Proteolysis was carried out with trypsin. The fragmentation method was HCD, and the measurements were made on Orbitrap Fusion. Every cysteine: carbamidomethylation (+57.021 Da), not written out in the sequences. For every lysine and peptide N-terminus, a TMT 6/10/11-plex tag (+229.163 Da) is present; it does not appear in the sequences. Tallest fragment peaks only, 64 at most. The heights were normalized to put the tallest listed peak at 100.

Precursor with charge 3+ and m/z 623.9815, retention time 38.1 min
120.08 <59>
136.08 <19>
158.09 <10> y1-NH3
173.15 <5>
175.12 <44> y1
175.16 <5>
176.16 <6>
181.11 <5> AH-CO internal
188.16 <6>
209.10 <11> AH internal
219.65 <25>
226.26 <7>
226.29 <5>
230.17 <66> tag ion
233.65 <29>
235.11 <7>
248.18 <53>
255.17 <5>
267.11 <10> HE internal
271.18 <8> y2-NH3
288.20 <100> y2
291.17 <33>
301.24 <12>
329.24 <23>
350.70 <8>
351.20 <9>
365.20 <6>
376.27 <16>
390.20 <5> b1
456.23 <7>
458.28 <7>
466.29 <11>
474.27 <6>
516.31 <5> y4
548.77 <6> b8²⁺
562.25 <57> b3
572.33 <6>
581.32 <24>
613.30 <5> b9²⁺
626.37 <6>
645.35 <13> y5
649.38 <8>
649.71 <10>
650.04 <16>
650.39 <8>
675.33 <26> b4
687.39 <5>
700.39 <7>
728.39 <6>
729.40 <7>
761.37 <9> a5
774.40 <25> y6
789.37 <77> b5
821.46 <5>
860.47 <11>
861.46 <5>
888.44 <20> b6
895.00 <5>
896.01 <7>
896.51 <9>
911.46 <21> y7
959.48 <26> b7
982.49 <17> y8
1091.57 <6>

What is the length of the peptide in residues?
14 residues.

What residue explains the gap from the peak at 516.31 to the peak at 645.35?
The spacing of 129.04 matches glutamate (E), whose residue mass is 129.04.

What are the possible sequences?
CGDLNVAHEEIDLR (confidence 99%)

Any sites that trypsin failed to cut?
Count: 0.

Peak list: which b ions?
b1, b3, b4, b5, b6, b7, b8 and b9.

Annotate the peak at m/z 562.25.
You are looking at b3 at m/z 562.25, which corresponds to the first 3 residues (CGD), charge 1+.

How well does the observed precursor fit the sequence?
The mass error is -1.4 ppm, as the calculated m/z is 623.9824.